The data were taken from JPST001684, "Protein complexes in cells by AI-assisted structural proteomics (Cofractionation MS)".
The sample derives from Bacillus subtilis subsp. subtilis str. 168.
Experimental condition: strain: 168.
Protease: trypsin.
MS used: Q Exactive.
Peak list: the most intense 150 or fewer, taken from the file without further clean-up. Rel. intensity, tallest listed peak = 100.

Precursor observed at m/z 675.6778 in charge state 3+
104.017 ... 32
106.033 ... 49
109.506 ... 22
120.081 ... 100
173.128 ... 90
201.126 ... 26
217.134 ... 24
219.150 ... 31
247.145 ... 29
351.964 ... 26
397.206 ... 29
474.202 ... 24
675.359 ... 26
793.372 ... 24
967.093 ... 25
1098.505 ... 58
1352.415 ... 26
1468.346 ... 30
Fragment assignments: y3+ = 397.21; y9+ = 1098.51; b2+ = 201.13; a2+ = 173.13; internal PFND = 474.20; Imm-F = 120.08
Call: SIANEVITVPFNDIDSYK
Chance of being right: 60%
Next best: none
Measured neutral mass: 2024.012 Da